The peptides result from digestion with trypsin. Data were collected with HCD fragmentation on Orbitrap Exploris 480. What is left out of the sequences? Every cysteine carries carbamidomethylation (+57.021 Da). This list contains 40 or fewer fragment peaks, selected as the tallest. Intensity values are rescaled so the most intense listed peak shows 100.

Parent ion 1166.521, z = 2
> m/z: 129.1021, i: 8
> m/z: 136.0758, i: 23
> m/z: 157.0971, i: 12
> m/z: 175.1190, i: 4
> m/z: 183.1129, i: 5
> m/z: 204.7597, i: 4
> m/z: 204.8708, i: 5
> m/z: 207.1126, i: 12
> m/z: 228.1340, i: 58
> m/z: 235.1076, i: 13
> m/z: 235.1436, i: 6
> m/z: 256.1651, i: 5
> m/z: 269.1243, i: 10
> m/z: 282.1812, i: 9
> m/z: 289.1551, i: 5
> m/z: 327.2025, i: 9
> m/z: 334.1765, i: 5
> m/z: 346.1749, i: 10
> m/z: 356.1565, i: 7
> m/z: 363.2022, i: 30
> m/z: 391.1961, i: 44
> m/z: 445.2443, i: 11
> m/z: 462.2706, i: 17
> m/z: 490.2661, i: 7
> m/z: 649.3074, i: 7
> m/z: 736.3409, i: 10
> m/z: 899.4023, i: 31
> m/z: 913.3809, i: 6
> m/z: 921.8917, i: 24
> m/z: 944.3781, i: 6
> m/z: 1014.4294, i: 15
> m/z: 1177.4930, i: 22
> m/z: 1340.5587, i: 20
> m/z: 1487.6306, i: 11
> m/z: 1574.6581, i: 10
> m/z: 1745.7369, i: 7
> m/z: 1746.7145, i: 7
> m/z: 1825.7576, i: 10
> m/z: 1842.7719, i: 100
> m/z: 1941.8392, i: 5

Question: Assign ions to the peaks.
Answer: 175.1190 -> y1; 649.3074 -> y6; 736.3409 -> y7; 899.4023 -> y8; 1014.4294 -> y9; 1177.4930 -> y10; 1340.5587 -> y11; 1487.6306 -> y12; 1574.6581 -> y13; 1745.7369 -> y15; 1842.7719 -> y16; 921.8917 -> y16++; 1941.8392 -> y17; 157.0971 -> b2; 228.1340 -> b3; 391.1961 -> b4; 490.2661 -> b5; 1825.7576 -> y16-NH3; 913.3809 -> y16-NH3++; 129.1021 -> a2; 363.2022 -> a4; 462.2706 -> a5; 207.1126 -> int AY-CO; 235.1076 -> int AY; 269.1243 -> int PGN; 334.1765 -> int VAY; 356.1565 -> int PGNS; 136.0758 -> imm. Y

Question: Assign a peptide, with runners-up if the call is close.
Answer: GVAYVPGNSFYYDYSGANTMR, 99%

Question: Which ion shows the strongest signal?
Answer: Peak m/z 1842.7719 -> y16: the last 16 residues (PGNSFYYDYSGANTMR), charge 1+.

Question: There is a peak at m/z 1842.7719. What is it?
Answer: Assignment for m/z 1842.7719: y16, i.e. the last 16 residues (PGNSFYYDYSGANTMR), charge 1+.

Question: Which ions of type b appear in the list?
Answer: b2, b3, b4 and b5.

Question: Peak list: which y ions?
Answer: y1, y6, y7, y8, y9, y10, y11, y12, y13, y15, y16 and y17.